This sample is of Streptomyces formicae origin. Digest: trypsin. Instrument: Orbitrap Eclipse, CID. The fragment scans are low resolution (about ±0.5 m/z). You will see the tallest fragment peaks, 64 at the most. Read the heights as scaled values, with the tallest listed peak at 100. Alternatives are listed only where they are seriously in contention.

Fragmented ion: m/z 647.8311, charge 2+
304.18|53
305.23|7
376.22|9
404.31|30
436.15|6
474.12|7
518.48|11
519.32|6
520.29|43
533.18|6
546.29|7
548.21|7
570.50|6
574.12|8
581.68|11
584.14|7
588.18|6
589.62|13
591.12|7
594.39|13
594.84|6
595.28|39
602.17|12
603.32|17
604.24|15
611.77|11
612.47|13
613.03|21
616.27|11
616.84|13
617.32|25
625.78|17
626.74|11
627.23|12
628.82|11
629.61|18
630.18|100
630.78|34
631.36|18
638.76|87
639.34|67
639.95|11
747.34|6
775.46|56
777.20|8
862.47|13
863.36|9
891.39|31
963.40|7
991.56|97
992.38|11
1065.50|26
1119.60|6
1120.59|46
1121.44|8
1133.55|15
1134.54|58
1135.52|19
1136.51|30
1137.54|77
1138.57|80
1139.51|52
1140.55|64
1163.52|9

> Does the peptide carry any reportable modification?
Yes, the peptide bears a TMTpro tag on the N-terminus.

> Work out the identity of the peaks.
m/z 304.18: y2 +ER
m/z 520.29: y4 +SE
m/z 891.39: y7 +NQE
m/z 404.31: b1 +(tmtpro)-V
m/z 518.48: b2 +N
m/z 775.46: b4 +QE
m/z 862.47: b5 +S
m/z 991.56: b6 +E
m/z 1120.59: b7 +E
m/z 376.22: a1
m/z 638.76: precursor-H2O^2+
m/z 863.36: b5 isotope
m/z 992.38: b6 isotope
m/z 1121.44: b7 isotope

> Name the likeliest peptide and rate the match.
{"(tmtpro)-VNQESEER": "99%"}

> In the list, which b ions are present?
b1, b2, b4, b5, b6 and b7.